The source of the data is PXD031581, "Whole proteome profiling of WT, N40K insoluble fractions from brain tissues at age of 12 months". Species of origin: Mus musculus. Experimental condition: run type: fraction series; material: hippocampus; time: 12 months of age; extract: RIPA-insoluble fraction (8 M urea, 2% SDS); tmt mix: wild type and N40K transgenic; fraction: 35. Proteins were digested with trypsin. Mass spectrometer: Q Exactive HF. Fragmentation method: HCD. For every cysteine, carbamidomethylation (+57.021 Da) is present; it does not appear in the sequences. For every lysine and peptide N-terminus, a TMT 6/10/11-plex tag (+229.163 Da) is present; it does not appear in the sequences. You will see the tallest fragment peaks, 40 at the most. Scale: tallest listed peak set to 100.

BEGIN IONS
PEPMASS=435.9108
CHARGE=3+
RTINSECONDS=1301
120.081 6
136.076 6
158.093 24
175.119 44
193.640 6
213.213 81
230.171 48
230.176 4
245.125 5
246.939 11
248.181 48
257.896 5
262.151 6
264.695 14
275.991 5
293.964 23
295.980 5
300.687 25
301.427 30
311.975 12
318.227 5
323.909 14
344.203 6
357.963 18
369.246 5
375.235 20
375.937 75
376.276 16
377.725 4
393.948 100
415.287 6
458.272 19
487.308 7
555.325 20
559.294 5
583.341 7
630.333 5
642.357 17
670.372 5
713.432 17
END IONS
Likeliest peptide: RVDSPM(ox)LSR [0.99]
Modifications: oxidation on M6; Molecular formula: C51[13C]4H97N16[15N]O17S; Theoretical neutral mass: 1304.7074 Da; Mass error: +2.5 ppm; Cleavages seen: 6 of 8; Protein's organism: Mus musculus; Precursor neutral mass: 1304.711 Da; Residues whose order the peaks leave open: V2-D3, P5-M6
What each peak is:
  175.119 y1
  262.151 y2
  375.235 y3
  193.640 b1^2+
  300.687 b3^2+
  344.203 b4^2+
  158.093 y1-NH3
  245.125 y2-NH3
  458.272 y4-CH4SO
  555.325 y5-CH4SO
  642.357 y6-CH4SO
  583.341 b3-NH3
  670.372 b4-NH3
  230.171 whole tag